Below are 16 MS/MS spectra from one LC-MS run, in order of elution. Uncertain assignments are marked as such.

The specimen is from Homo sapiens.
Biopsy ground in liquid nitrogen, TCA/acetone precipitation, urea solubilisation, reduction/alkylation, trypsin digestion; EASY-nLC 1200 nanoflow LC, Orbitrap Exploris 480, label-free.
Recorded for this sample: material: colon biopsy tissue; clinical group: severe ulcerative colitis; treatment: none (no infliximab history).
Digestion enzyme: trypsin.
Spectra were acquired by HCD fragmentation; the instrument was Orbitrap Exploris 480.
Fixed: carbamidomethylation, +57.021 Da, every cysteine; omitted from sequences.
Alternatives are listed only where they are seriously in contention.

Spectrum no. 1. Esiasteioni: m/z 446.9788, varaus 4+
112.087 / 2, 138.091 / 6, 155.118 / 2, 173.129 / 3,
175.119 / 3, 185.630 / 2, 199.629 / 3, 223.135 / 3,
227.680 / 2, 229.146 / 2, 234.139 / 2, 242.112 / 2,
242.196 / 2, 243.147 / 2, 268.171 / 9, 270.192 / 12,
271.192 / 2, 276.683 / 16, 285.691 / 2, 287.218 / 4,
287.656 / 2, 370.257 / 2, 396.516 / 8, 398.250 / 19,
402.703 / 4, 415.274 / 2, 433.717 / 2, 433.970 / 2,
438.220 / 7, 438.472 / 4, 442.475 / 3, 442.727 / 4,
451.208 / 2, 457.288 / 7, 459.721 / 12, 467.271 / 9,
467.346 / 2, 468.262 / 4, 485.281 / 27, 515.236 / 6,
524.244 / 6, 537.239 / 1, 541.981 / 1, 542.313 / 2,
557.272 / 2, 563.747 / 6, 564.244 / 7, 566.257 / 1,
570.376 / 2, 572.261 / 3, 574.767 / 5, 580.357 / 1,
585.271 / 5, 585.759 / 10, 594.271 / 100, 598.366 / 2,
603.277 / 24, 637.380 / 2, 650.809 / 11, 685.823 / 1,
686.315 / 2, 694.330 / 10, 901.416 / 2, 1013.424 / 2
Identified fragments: no assignments
Candidate: unassigned

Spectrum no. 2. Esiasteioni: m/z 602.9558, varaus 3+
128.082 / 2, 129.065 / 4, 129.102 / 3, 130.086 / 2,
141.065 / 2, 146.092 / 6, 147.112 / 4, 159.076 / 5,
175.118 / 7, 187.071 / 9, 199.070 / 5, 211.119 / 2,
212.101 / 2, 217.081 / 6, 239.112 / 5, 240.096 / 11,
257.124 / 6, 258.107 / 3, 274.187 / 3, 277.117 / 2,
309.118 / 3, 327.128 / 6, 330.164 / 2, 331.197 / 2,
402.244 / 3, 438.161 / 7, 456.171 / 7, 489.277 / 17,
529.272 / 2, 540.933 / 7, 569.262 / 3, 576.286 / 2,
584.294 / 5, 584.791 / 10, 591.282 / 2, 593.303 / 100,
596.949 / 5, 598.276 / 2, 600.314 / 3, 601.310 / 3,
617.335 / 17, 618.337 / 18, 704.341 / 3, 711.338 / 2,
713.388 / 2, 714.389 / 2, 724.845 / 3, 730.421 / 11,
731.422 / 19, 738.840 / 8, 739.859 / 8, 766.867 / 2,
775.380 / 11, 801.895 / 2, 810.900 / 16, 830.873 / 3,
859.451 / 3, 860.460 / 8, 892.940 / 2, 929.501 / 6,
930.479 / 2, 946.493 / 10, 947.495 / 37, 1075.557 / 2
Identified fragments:
y1 +K	147.112
y3 +PS	331.197
y10	946.493
y14 2+	704.341
y15 2+ +A	739.859
y16 2+ +A	775.380
y17 2+ +A	810.900
y17 3+	540.933
b2 +GE	187.071
b3 +A	258.107
b16 2+	738.840
b18 2+ +PS	830.873
y1-H2O	129.102
y1-NH3	130.086
y16-NH3 2+	766.867
y17-H2O 2+	801.895
b3-H2O	240.096
a2	159.076
prec-H2O 3+	596.949
Candidate: GEAAAERPGEAAVASSPSK with a sodium ion in place of a proton (+21.982 Da) (unlocalised)
Confidence: uncertain, 40%
Lower-ranked matches: none found

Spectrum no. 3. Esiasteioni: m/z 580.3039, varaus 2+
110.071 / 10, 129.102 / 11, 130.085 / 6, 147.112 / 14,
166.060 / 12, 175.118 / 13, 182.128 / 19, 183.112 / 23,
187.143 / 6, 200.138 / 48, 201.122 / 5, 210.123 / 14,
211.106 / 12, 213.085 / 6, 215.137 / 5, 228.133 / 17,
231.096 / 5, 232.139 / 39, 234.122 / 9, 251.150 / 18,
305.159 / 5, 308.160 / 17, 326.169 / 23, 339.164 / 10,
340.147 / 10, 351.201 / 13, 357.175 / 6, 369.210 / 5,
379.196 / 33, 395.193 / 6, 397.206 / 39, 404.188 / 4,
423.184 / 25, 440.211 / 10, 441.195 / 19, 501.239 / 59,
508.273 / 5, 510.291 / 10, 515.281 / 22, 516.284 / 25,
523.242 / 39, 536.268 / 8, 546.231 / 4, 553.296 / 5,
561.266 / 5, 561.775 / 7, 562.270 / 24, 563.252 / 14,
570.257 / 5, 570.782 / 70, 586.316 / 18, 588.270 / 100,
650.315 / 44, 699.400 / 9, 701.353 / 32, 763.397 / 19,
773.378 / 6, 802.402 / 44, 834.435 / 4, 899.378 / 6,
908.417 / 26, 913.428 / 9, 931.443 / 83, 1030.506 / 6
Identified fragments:
y1 +K	147.112
y3 +TM(+15.99)	395.193
y6 +APS	650.315
y7 +L	763.397
y8 +A	834.435
b3 +(-18.01)-EIT	326.169
b4 +A	397.206
b5 +L	510.291
y1-H2O	129.102
y1-NH3	130.085
y5-CH4SO	515.281
y5-H2O	561.266
y6-CH4SO	586.316
y7-CH4SO	699.400
b3-H2O	308.160
b4-H2O	379.196
a4	369.210
internal-APST	357.175
Candidate: (-18.01)-EITALAPSTM(+15.99)K
Confidence: favoured, 75%
Lower-ranked matches: none found

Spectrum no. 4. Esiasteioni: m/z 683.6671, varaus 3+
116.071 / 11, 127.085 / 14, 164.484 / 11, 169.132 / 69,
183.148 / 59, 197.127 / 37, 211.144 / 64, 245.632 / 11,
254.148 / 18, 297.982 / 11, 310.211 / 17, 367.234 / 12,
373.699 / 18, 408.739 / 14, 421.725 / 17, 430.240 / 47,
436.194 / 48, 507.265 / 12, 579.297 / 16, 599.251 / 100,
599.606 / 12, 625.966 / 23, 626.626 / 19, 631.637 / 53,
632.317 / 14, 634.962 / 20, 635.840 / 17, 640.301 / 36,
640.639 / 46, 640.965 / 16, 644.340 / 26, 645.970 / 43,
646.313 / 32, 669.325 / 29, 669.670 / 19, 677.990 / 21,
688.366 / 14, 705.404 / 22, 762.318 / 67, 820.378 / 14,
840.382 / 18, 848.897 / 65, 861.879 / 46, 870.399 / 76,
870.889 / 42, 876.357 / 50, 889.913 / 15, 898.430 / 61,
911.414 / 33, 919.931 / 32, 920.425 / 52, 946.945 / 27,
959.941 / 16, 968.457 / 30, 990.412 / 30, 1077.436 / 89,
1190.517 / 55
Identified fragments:
y3 +CTR	436.194
y4 +Y	599.251
y5 +Y	762.318
y6 +N	876.357
y7 +N	990.412
y8 +S	1077.436
y9 +L	1190.517
y14 2+	870.399
y15 2+ +V	919.931
y16 2+ +P	968.457
y16 3+	645.970
b2 +LP	211.144
b3 +V	310.211
b4 +G	367.234
b7 +PSH	688.366
b8 2+ +K(+43.01)	430.240
b12 2+	644.340
y14-NH3 2+	861.879
y15-NH3 2+	911.414
y16-NH3 2+	959.941
b8-NH3 2+	421.725
a2	183.148
prec-NH3 3+	677.990
internal-PV-CO	169.132
internal-PV	197.127
internal-PVG	254.148
y15 2+ isotope	920.425
Candidate: LPVGPSHK(+43.01)LSNNYYCTR
Confidence: probable, 85%
Lower-ranked matches: none found

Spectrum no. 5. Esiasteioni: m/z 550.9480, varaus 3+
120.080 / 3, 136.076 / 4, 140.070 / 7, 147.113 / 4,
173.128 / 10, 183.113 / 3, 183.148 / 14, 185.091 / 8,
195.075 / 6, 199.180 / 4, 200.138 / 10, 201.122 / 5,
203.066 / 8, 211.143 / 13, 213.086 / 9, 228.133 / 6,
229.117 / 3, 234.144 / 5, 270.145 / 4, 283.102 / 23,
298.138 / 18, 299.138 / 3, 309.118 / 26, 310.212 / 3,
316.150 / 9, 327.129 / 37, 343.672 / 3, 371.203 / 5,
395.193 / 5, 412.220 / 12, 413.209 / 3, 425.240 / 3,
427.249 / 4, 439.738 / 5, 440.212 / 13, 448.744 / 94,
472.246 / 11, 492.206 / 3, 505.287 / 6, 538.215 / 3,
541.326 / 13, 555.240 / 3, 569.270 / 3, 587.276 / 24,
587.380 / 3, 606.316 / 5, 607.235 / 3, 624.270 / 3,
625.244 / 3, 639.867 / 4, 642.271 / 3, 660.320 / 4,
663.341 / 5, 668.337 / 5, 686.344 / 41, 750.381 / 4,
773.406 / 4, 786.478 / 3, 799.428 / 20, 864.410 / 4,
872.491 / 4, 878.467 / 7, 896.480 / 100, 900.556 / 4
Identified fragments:
y1 +K	147.113
y2 +S	234.144
y3 +H	371.203
y4 +T	472.246
y5 +D	587.276
y6 +V	686.344
y6 2+	343.672
y7 +L	799.428
y8 +P	896.480
y8 2+	448.744
y9 2+ +L	505.287
y11 2+ +DS	606.316
b2 +(-18.01)-ET	213.086
b3 +N	327.129
b4 +L	440.212
b5 +D	555.240
b6 +S	642.271
y5-H2O	569.270
y6-H2O	668.337
y8-H2O	878.467
y8-H2O 2+	439.738
b2-H2O	195.075
b3-H2O	309.118
b5-NH3	538.215
b6-NH3	625.244
a2	185.091
a3	299.138
a4	412.220
internal-SL-CO	173.128
internal-SL-H2O	183.113
internal-LP-CO	183.148
internal-NL-CO	200.138
internal-SL	201.122
internal-DS	203.066
internal-LP	211.143
internal-NL	228.133
internal-LD	229.117
internal-LDS-H2O	298.138
internal-PLV	310.212
internal-LDS	316.150
internal-PLVD	425.240
internal-PLVDTH	663.341
Candidate: (-18.01)-ETNLDSLPLVDTHSK
Confidence: favoured, 75%
Lower-ranked matches: none found

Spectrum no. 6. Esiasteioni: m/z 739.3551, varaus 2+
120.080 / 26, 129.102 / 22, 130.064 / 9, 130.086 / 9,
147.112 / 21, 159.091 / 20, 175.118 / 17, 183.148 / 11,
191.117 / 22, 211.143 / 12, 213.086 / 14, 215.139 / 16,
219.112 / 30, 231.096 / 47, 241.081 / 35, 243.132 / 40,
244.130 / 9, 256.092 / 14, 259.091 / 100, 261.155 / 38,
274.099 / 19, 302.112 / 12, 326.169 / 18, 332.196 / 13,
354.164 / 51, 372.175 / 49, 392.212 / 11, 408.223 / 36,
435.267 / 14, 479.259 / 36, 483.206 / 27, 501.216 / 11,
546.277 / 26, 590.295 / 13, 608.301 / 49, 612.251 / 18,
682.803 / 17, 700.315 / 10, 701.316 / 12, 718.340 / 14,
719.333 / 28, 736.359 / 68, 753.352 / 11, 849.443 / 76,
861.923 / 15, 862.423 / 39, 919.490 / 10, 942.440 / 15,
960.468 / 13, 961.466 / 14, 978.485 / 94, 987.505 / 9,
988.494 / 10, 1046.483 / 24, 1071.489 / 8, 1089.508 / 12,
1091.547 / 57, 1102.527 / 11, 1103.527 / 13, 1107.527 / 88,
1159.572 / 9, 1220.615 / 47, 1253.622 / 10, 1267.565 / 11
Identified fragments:
y1 +K	147.112
y4 +GTS	392.212
y8	919.490
b2 +WD	302.112
y1-H2O	129.102
y1-NH3	130.086
y5-NH3	546.277
y10-NH3	1159.572
imm(W)	159.091
Candidate: WDAWNELK(+43.01)GTSK
Confidence: outside chance, 35%
Lower-ranked matches: none found

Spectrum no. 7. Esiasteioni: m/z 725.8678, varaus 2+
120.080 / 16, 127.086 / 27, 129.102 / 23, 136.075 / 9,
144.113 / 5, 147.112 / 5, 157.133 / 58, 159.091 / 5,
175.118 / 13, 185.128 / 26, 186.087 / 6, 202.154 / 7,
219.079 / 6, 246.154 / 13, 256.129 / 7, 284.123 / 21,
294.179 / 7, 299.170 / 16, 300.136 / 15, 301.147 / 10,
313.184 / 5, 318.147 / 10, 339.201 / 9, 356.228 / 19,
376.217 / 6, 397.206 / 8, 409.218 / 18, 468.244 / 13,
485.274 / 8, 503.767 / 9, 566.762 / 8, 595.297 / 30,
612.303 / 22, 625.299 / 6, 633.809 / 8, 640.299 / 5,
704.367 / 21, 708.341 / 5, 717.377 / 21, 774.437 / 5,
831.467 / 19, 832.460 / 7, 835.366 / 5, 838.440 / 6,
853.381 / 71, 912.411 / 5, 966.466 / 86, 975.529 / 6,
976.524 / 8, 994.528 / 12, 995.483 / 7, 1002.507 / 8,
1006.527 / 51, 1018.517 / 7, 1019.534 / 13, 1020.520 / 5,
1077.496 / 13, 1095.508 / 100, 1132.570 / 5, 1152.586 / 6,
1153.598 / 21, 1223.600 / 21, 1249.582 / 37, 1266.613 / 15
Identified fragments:
y1 +R	175.118
y2 +A	246.154
y3 +Y	409.218
y4 +W	595.297
y6 +EE	853.381
y7 +L	966.466
y8 +E	1095.508
y9 +K(+43.01)	1266.613
y9 2+	633.809
b2 +AI	185.128
b3 +K(+43.01)	356.228
b4 +E	485.274
y6-H2O	835.366
y8-H2O	1077.496
y9-NH3	1249.582
y9-NH3 2+	625.299
b3-NH3	339.201
b4-NH3	468.244
a2	157.133
imm(Y)	136.075
imm(W)	159.091
Candidate: AIK(+43.01)ELEEWYAR
Confidence: probable, 90%
Lower-ranked matches: none found

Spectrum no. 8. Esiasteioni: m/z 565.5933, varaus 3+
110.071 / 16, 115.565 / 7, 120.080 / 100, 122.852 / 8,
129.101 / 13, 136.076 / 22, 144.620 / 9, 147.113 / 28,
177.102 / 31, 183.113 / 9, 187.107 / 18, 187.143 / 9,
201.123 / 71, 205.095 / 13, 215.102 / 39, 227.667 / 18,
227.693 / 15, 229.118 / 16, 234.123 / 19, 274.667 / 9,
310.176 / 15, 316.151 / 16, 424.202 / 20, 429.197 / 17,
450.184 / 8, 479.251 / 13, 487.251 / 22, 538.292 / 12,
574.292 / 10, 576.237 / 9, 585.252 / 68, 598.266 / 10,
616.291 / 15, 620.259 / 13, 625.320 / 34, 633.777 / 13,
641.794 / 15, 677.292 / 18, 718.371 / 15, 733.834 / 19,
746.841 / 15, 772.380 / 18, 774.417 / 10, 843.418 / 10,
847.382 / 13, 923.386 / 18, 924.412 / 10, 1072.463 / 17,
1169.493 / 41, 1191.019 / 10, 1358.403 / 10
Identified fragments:
y1 +K	147.113
y2 +Y	310.176
y4 +DI	538.292
y5 +S	625.320
y6 +F	772.380
y10 2+	633.777
y11 2+ +S	677.292
y12 2+ +I	733.834
b2 +DL	229.118
b8	923.386
y1-H2O	129.101
a2	201.123
internal-SDI	316.151
imm(H)	110.071
imm(F)	120.080
imm(Y)	136.076
Candidate: DLISHD(-18.01)EMFSDIYK
Confidence: uncertain, 55%
Lower-ranked matches: DLISHDE(-18.01)MFSDIYK [outside chance, 30%]
These differ only in where the modification sits.

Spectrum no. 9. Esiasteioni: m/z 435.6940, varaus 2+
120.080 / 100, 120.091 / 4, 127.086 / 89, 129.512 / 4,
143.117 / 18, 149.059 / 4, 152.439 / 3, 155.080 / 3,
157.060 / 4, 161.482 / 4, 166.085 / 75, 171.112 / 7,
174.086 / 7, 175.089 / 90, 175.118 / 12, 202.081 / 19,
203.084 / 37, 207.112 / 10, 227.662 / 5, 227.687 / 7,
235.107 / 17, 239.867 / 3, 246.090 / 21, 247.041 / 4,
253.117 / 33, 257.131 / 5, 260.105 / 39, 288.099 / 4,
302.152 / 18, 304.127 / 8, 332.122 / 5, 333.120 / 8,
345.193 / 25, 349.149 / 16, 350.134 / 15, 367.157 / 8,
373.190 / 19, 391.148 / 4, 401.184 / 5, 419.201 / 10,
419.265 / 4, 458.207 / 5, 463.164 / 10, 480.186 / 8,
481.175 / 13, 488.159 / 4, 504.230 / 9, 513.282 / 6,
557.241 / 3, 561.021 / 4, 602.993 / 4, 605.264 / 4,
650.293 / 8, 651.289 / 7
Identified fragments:
y1 +F	166.085
y2 +S	253.117
y3 +N	367.157
b2 +AM	203.084
b3 +G	260.105
b4 +I	373.190
b5 +M	504.230
y2-H2O	235.107
y3-H2O	349.149
y3-NH3	350.134
y4-H2O	480.186
y4-NH3	481.175
y6-H2O	650.293
a2	175.089
a4	345.193
internal-GI-CO	143.117
internal-GI	171.112
internal-NS-CO	174.086
internal-NS	202.081
internal-MN	246.090
internal-MGI	302.152
internal-MNS	333.120
imm(F)	120.080
Candidate: AMGIMNSF
Confidence: secure, 99%
Lower-ranked matches: none found

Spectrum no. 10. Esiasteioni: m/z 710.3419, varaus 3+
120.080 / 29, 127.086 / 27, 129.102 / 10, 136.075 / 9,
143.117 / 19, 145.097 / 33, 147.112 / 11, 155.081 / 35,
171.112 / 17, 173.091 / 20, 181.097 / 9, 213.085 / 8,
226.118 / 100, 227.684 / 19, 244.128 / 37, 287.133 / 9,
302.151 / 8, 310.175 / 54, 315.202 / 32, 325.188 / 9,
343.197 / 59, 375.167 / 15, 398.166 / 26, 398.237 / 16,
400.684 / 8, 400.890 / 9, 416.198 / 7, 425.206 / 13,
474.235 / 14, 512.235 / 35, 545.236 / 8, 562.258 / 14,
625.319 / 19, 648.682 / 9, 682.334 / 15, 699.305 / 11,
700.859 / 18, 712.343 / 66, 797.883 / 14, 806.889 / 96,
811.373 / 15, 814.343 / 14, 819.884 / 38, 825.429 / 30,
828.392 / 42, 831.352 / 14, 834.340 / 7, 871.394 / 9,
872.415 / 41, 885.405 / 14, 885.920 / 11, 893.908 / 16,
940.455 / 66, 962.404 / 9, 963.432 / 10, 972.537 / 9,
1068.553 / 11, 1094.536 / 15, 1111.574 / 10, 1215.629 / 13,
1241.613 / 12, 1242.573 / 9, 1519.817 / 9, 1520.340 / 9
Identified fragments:
y1 +K	147.112
y2 +Y	310.175
y3 +D	425.206
y4 +S	512.235
y5 +L	625.319
y6 +S	712.343
y7 +I	825.429
y8 +D	940.455
y9 +K(+43.01)	1111.574
y14 2+	828.392
y15 2+ +M	893.908
b2 +AT	173.091
b3 +A	244.128
b4 +V	343.197
b5 +M	474.235
b9	871.394
y1-H2O	129.102
y9-NH3	1094.536
y10-NH3	1241.613
y14-NH3 2+	819.884
y15-NH3 2+	885.405
b2-H2O	155.081
b3-H2O	226.118
b4-H2O	325.188
a2	145.097
a4	315.202
internal-AV-CO	143.117
internal-AV	171.112
internal-PD	213.085
internal-K(+43.01)D	287.133
internal-AVM	302.151
internal-PDGQ	398.166
internal-PDGQF	545.236
internal-QFK(+43.01)D	562.258
imm(F)	120.080
imm(Y)	136.075
Candidate: ATAVMPDGQFK(+43.01)DISLSDYK
Confidence: favoured, 70%
Lower-ranked matches: none found

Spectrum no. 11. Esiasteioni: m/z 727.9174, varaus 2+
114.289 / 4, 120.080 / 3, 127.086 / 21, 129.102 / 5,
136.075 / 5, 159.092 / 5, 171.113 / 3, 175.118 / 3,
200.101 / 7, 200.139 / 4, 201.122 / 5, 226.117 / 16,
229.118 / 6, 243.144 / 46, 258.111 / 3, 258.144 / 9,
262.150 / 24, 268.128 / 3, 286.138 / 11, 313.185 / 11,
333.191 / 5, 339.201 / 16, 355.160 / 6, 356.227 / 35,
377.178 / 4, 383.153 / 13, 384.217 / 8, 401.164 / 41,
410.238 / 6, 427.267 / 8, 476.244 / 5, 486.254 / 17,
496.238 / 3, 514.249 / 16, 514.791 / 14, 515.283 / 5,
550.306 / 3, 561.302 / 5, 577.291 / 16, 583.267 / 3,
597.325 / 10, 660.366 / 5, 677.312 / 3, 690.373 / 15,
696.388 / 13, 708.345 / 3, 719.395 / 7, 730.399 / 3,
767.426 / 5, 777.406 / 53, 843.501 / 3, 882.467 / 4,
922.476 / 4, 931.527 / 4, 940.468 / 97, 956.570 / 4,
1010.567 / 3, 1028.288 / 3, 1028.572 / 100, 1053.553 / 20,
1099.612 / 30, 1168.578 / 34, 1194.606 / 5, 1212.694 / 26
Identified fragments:
y2 +WK	333.191
y4 +EV	561.302
y5 +V	660.366
y8 +GTI	931.527
y9 +P	1028.572
y9 2+	514.791
y10 +A	1099.612
y10 2+	550.306
y11 +L	1212.694
b2 +AK(+43.01)	243.144
b3 +L	356.227
b4 +A	427.267
y1-H2O	129.102
y9-H2O	1010.567
b2-NH3	226.117
b3-NH3	339.201
b4-NH3	410.238
internal-PGTIVE	597.325
imm(W)	159.092
Candidate: AK(+43.01)LAPGTIVEVWK
Confidence: probable, 90%
Lower-ranked matches: none found

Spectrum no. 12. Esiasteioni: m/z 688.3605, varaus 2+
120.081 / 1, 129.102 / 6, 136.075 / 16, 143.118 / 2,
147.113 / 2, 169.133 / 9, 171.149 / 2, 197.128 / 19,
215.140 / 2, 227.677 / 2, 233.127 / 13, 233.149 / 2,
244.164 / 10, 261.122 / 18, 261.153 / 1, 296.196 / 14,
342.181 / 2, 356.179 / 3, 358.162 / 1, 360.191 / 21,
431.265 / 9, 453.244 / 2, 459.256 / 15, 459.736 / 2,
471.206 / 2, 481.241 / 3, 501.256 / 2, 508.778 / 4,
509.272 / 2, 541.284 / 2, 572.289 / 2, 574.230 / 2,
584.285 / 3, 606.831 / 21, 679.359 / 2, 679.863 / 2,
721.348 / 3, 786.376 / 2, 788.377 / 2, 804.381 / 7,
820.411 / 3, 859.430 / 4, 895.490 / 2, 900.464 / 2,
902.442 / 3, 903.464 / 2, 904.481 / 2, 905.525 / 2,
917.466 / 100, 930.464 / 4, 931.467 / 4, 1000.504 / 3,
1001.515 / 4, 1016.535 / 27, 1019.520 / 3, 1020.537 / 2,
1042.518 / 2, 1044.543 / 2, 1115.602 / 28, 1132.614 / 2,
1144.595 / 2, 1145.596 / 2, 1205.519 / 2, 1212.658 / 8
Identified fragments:
y2 +TI	233.149
y4 +D(+21.98)T	471.206
y5 +L	584.285
y6 +H	721.348
y7 +V	820.411
y8 +P	917.466
y9 +V	1016.535
y9 2+	508.778
y10 +V	1115.602
y11 +P	1212.658
y11 2+	606.831
b2 +YP	261.122
b3 +V	360.191
b4 +V	459.256
b8	905.525
b9 +D(+21.98)	1042.518
b10 2+ +T	572.289
y2-H2O	215.140
b3-H2O	342.181
a2	233.127
a4	431.265
prec-H2O 2+	679.359
prec-NH3 2+	679.863
internal-PV-CO	169.133
internal-PV	197.128
internal-PVV	296.196
imm(Y)	136.075
Candidate: YPVVPVHLDTTI + a sodium ion in place of a proton (+21.982 Da) (site open)
Confidence: probable, 90%
Lower-ranked matches: none found

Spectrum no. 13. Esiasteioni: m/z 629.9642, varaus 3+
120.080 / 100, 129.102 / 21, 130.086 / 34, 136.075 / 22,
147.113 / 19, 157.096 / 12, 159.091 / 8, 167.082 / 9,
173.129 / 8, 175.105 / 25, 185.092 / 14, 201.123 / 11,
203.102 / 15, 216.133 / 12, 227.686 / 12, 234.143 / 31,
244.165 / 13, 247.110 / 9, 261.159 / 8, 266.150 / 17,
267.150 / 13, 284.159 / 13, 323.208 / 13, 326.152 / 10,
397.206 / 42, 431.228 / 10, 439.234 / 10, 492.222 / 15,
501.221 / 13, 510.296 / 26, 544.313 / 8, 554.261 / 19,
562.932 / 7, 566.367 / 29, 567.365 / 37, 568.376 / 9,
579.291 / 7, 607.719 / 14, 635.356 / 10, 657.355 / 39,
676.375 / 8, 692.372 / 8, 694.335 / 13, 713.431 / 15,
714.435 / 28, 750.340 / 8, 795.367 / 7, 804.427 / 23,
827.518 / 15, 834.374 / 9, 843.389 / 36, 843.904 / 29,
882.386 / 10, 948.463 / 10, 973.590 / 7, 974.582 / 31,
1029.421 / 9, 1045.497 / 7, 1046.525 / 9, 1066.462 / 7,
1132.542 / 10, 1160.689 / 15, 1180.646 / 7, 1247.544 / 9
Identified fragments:
y1 +K	147.113
y2 +S	234.143
y4 +LY	510.296
y5 +F	657.355
y6 +F	804.427
y9 +D(-18.01)GS	1045.497
y10 +S	1132.542
y11 +D	1247.544
b2 +TT	203.102
b4 +PP	397.206
b8	843.389
y1-H2O	129.102
y1-NH3	130.086
y2-H2O	216.133
b2-H2O	185.092
b11-H2O	1066.462
a2	175.105
internal-FL	261.159
internal-PPM	326.152
internal-PPML	439.234
internal-PPMLD	554.261
imm(F)	120.080
imm(Y)	136.075
Candidate: TTPPMLDSD(-18.01)GSFFLYSK
Confidence: outside chance, 25%
Lower-ranked matches: TTPPMLDS(-18.01)DGSFFLYSK [outside chance, 25%]; TTPPMLDSDGS(-18.01)FFLYSK [outside chance, 20%]; TTPPMLD(-18.01)SDGSFFLYSK [outside chance, 15%]
These differ only in where the modification sits.

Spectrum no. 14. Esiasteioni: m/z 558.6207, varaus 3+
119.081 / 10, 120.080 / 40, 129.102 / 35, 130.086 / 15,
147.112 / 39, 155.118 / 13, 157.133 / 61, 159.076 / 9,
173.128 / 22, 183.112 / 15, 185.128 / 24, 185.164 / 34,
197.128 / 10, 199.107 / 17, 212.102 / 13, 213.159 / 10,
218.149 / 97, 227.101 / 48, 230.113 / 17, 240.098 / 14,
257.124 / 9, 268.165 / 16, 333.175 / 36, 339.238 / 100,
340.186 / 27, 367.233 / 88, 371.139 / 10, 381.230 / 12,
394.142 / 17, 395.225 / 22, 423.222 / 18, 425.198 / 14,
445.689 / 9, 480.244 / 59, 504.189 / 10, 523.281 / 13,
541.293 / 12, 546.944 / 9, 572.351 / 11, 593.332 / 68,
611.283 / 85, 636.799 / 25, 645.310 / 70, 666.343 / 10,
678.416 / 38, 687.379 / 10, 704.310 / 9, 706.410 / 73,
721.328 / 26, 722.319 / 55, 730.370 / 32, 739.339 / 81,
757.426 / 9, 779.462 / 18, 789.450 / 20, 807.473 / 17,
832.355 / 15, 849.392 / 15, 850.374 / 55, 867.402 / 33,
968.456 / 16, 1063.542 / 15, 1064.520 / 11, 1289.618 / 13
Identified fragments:
y1 +K	147.112
y2 +A	218.149
y3 +D	333.175
y4 +F	480.244
y5 +M	611.283
y6 +Q	739.339
y7 +Q	867.402
y8 +T	968.456
y11 +PE(-18.01)L	1289.618
y11 2+	645.310
b2 +AL	185.128
b6	593.332
b7 +L	706.410
y1-H2O	129.102
y1-NH3	130.086
y6-H2O	721.328
y6-NH3	722.319
y7-H2O	849.392
y7-NH3	850.374
y7-H2O 2+	425.198
y11-NH3 2+	636.799
b3-H2O	268.165
b4-H2O	367.233
b8-H2O	789.450
a2	157.133
a7	678.416
internal-VP	197.128
internal-TQ-H2O	212.102
internal-TQ	230.113
internal-QQ	257.124
internal-MFD	394.142
internal-PE(-18.01)LT	423.222
imm(F)	120.080
Candidate: ALTVPE(-18.01)LTQQMFDAK
Confidence: probable, 85%
Lower-ranked matches: none found

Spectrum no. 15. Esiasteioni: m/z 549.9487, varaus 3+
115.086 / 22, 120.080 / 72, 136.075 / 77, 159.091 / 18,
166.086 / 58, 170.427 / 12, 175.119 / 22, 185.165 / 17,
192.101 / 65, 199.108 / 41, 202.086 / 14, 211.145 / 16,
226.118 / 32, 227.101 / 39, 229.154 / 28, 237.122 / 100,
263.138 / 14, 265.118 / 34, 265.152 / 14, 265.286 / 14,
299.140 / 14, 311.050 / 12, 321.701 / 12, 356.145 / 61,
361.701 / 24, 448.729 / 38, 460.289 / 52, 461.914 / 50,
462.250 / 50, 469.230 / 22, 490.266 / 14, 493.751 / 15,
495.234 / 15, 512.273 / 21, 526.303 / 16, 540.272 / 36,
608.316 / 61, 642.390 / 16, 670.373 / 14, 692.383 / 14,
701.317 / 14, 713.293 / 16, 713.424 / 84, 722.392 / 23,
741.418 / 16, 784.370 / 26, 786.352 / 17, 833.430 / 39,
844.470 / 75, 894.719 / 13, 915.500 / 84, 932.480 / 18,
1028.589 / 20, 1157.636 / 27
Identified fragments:
y1 +R	175.119
y4 +TAL	460.289
y6 +T(-18.01)V	642.390
y6 2+	321.701
y7 +A	713.424
y8 +M	844.470
y9 +A	915.500
y10 +I	1028.589
y11 +E	1157.636
y13 3+ +PE	461.914
b2 +YT	265.118
b7-H2O	786.352
a2	237.122
internal-PEE	356.145
internal-PEEI	469.230
imm(Y)	136.075
y13 3+ isotope	462.250
Candidate: YTPEEIAMAT(-18.01)VTALR
Confidence: probable, 85%
Lower-ranked matches: none found

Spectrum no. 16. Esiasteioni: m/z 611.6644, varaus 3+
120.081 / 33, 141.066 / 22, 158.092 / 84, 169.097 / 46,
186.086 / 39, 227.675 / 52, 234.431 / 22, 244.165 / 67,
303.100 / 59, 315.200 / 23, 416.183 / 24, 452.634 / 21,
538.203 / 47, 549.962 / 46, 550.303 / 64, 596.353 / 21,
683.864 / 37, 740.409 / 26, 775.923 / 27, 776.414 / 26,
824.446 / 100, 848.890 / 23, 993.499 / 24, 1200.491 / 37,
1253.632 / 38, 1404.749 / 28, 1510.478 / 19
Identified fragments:
y2 +PK	244.165
y3 +A	315.200
y9	993.499
y11 +FI	1253.632
y12 2+ +I	683.864
y13 2+ +I	740.409
y14 2+ +A	775.923
y15 2+ +P	824.446
b2 +NA	186.086
a2	158.092
internal-AP	169.097
imm(F)	120.081
Candidate: NAPAIIFIDELDAIAPK and a sodium ion in place of a proton (+21.982 Da), position not fixed by the fragments
Confidence: probable, 90%
Lower-ranked matches: none found